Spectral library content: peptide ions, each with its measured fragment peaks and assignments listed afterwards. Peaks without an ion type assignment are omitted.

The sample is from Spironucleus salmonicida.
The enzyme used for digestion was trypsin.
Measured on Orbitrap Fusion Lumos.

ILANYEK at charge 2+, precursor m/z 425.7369
624.296 = 1.00 y_5
737.381 = 0.68 y_6
199.180 = 0.45 a_2
439.218 = 0.23 y_3
553.261 = 0.15 y_4
186.087 = 0.14 int(AN)
276.154 = 0.13 y_2
349.149 = 0.13 int(ANY)
147.112 = 0.12 y_1
299.171 = 0.10 int(LAN)
258.144 = 0.10 y_2-H2O
136.075 = 0.10 imm(Y)
129.102 = 0.09 y_1-H2O
227.175 = 0.09 b_2
478.191 = 0.07 int(ANYE)
130.086 = 0.07 y_1-NH3
293.112 = 0.07 int(YE)
536.235 = 0.05 y_4-NH3
278.113 = 0.05 int(NY)
250.117 = 0.05 int(NY-CO)
407.154 = 0.04 int(NYE)
462.233 = 0.02 int(LANY)
158.092 = 0.02 int(AN-CO)
607.270 = 0.02 y_5-NH3
185.128 = 0.02 int(LA)
ID confidence: 0.99